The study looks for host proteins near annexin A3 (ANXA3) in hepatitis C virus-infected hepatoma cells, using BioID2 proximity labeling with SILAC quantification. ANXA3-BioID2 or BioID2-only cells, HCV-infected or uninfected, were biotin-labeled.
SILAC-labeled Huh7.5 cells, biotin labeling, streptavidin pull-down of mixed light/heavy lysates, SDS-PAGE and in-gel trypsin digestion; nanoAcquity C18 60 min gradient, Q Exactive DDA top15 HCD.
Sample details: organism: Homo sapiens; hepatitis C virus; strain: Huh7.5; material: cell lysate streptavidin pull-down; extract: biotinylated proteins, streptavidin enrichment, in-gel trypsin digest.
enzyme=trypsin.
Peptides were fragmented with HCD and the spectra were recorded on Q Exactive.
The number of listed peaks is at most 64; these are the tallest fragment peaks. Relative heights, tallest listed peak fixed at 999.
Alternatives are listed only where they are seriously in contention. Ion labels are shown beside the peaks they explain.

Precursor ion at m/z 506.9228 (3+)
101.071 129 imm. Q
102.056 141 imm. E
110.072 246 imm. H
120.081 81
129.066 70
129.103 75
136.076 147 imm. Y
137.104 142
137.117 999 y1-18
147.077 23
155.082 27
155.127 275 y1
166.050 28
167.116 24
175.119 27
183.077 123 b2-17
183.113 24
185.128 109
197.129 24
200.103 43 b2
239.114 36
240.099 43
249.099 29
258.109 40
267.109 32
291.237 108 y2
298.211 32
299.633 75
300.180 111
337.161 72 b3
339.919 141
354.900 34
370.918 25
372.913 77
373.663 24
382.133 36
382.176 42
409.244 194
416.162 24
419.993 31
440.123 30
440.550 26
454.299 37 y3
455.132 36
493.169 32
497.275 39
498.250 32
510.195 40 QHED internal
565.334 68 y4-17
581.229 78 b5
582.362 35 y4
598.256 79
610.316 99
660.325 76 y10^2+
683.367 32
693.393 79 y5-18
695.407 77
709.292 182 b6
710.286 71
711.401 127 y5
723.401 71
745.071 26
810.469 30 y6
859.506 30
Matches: {"AQHEDQVEQYK(+8)K(+8)": "very strong, 99%"}
Theoretical neutral mass: 1517.7445 Da | Cleavages seen: 9 of 11 | Measured neutral mass: 1517.747 Da | Residues whose order the peaks leave open: A1-Q2, E4-D5